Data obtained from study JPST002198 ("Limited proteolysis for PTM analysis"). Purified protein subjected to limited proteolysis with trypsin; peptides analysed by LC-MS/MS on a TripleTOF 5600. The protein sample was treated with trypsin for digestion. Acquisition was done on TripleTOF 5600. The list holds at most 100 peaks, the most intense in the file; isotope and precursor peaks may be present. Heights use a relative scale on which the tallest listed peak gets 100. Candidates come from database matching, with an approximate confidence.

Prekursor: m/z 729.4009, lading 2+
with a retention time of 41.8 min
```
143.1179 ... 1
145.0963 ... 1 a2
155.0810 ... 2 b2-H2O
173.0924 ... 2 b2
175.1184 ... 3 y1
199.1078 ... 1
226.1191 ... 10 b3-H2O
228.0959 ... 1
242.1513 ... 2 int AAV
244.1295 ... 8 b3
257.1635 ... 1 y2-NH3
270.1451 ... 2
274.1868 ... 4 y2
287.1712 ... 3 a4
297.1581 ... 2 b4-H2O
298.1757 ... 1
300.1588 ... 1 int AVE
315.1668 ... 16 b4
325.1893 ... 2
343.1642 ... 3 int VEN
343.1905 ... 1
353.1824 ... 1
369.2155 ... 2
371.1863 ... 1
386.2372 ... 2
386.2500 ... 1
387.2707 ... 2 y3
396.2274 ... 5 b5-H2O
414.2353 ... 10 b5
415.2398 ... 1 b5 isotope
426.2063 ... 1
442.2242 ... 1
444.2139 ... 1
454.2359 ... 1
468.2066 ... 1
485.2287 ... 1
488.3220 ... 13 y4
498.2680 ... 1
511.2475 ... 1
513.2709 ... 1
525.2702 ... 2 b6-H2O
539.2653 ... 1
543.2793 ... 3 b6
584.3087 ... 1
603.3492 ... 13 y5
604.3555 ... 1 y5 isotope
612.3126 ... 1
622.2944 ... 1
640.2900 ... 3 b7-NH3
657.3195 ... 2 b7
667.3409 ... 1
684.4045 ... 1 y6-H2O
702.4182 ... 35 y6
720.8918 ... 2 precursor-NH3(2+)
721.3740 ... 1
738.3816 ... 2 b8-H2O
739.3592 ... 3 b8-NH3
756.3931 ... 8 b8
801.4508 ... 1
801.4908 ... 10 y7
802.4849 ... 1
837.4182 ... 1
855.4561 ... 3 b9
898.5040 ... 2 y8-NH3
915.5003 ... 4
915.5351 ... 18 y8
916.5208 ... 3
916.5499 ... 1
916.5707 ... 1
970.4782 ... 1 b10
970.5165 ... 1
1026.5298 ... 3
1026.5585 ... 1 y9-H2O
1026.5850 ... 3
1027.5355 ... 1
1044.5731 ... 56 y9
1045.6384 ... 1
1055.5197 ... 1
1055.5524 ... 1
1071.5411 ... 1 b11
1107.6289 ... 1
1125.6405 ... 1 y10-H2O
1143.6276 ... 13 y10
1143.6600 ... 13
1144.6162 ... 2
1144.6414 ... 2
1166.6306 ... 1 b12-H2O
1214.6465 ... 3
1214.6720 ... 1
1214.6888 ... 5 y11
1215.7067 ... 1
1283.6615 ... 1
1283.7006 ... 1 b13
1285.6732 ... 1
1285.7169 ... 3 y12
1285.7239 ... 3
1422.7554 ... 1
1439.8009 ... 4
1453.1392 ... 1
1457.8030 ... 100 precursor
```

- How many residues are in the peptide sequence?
  Residues: 14.

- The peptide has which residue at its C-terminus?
  The residue is arginine (R).

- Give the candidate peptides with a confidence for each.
  1. ATAAVENVVDTIVR: 99%